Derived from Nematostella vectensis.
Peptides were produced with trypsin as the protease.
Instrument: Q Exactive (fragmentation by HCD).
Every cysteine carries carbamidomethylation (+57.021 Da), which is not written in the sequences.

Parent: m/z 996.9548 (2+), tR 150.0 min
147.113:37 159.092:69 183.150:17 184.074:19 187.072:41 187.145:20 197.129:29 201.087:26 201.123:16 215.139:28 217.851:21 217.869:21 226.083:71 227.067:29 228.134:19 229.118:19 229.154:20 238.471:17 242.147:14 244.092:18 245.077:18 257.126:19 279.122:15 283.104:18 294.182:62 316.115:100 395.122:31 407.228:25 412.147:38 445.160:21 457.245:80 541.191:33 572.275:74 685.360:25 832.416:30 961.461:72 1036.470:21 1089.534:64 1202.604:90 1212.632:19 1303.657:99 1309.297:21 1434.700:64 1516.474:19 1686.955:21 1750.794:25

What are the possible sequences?
ENGEEMTLQEFIDYFK
Conf.: confident, 99%

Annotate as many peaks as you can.
* 147.11 = y1
* 187.07 = int. GE
* 187.15 = int. TL-28
* 197.13 = int. TL-18
* 201.12 = int. ID-28
* 215.14 = int. TL
* 226.08 = b2-18
* 227.07 = b2-17
* 229.12 = int. ID
* 244.09 = b2
* 283.10 = b3-18
* 294.18 = y2
* 316.12 = int. GEE
* 412.15 = b4-18
* 457.25 = y3
* 541.19 = b5-18
* 572.28 = y4
* 685.36 = y5
* 832.42 = y6
* 961.46 = y7
* 1089.53 = y8
* 1202.60 = y9
* 1303.66 = y10
* 1434.70 = y11

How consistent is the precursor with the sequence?
The calculated m/z comes out at 996.9484, for an error of +6.4 ppm.